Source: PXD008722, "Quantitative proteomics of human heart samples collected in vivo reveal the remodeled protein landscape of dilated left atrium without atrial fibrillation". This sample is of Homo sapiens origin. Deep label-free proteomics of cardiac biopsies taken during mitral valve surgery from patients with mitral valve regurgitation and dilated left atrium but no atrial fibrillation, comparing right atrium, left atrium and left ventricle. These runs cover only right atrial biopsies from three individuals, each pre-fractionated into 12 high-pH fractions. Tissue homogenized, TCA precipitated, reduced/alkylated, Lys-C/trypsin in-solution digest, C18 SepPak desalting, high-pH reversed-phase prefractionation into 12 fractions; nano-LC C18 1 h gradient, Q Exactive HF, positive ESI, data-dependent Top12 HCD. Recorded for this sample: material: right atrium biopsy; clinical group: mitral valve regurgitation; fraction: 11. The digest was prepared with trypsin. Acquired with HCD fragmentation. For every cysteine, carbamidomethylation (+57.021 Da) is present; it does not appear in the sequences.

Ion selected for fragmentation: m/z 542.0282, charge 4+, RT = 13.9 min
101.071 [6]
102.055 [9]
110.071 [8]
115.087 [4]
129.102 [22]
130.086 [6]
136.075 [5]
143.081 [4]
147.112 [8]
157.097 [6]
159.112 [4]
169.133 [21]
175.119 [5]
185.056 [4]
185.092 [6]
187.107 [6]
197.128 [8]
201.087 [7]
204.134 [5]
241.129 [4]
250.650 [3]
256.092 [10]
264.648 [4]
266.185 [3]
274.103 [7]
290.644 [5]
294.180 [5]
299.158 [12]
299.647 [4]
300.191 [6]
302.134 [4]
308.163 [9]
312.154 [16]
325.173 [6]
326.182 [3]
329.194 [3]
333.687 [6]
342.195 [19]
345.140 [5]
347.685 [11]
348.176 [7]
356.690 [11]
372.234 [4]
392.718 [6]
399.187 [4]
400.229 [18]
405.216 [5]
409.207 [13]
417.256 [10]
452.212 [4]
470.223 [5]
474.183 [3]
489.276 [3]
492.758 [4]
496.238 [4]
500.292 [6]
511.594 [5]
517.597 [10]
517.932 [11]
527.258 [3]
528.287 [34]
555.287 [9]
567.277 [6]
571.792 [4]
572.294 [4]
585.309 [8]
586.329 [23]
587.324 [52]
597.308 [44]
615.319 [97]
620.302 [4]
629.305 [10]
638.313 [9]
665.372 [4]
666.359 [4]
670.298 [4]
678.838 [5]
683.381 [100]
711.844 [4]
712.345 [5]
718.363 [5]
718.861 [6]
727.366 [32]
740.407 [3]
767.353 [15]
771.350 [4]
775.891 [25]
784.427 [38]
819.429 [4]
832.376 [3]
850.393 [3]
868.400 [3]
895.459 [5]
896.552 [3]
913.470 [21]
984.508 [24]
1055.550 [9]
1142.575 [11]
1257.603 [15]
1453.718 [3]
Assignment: TRAAQSPPVDSAAETPPREGK [0.99]
PTMs: none
Molecular formula: C90H149N29O33
Theoretical neutral mass: 2164.0873 Da
Bonds covered: 17 of 20
From protein: Heat shock protein beta-3 (HSPB3, Q12988)
Species: Homo sapiens
Precursor neutral mass: 2164.084 Da
Marked peaks:
m/z 101.071: imm(Q)
m/z 102.055: imm(E)
m/z 115.087: int AA-CO
m/z 129.102: y(1)-H2O
m/z 130.086: y(1)-NH3
m/z 143.081: int AA
m/z 147.112: y(1)
m/z 157.097: int SP-CO
m/z 169.133: int PV-CO
m/z 185.092: int SP
m/z 187.107: y(2)-NH3
m/z 197.128: int PV
m/z 201.087: int AE
m/z 204.134: y(2)
m/z 241.129: b(2)-NH3
m/z 256.092: int DSA-H2O
m/z 264.648: b(5)^2
m/z 274.103: int DSA
m/z 294.180: int PPV
m/z 299.158: b(6)-H2O^2
m/z 299.647: b(6)-NH3^2
m/z 302.134: int VDS
m/z 308.163: b(6)^2
m/z 312.154: int PVD
m/z 329.194: b(3)
m/z 342.195: y(6)^2
m/z 345.140: int DSAA
m/z 347.685: b(7)-H2O^2
m/z 348.176: b(7)-NH3^2
m/z 356.690: b(7)^2
m/z 372.234: a(4)
m/z 392.718: y(7)^2
m/z 399.187: int PVDS
m/z 400.229: b(4)
m/z 405.216: b(8)^2
m/z 409.207: int PPVD
m/z 470.223: int PVDSA
m/z 489.276: y(4)
m/z 492.758: y(9)^2
m/z 496.238: int PPVDS
m/z 500.292: a(5)
m/z 517.597: y(15)^3
m/z 517.932: y(15)^3 13C
m/z 528.287: b(5)
m/z 567.277: int PPVDSA
m/z 571.792: y(11)^2
m/z 572.294: y(11)^2 13C
m/z 586.329: y(5)
m/z 587.324: a(6)
m/z 597.308: b(6)-H2O
m/z 615.319: b(6)
m/z 620.302: y(12)-H2O^2
m/z 629.305: y(12)^2
m/z 665.372: y(6)-H2O
m/z 666.359: y(6)-NH3
m/z 678.838: y(13)^2
m/z 683.381: y(6)
m/z 718.363: y(14)-H2O^2
m/z 718.861: y(14)-H2O^2 13C
m/z 727.366: y(14)^2
m/z 775.891: y(15)^2
m/z 784.427: y(7)
m/z 895.459: y(8)-H2O
m/z 913.470: y(8)
m/z 984.508: y(9)
m/z 1055.550: y(10)
m/z 1142.575: y(11)
m/z 1257.603: y(12)
m/z 1453.718: y(14)